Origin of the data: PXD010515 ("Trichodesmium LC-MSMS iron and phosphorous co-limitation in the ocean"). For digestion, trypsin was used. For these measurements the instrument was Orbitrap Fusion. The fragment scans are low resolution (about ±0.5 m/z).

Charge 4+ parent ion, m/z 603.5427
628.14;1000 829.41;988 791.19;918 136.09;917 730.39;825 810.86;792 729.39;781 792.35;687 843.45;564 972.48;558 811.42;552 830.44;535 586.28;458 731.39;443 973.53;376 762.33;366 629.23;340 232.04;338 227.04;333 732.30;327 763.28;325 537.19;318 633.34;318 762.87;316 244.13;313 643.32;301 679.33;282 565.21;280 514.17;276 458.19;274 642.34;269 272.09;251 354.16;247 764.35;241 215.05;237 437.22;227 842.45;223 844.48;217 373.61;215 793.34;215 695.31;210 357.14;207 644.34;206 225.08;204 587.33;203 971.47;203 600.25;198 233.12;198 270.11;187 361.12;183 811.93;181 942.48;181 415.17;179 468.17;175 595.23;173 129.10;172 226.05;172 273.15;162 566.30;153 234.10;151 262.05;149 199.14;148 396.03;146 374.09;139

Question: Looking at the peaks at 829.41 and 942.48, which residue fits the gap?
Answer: Subtraction gives 113.07, which matches the residue mass of leucine or isoleucine (L/I) (113.08).

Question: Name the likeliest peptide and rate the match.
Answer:
1. SHEC(cam)NYPPEIQNLPVC(cam)TKPK (firm, 99%)

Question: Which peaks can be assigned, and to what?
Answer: {"y1-H2O": 129.10, "imm. Y": 136.09, "b2": 225.08, "y2": 244.13, "b3 or y3-H2O": 354.16, "y7++": 415.17, "b4": 514.17, "b5": 628.14, "b5 M+1": 629.23, "y5": 633.34, "y13++": 762.33, "b6": 791.19, "y14++": 810.86, "y7": 829.41, "y7 M+1": 830.44, "y8": 942.48}

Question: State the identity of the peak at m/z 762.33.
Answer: The signal at m/z 762.33 corresponds to y13++, namely the last 13 residues (PEIQNLPVCTKPK), charge 2+.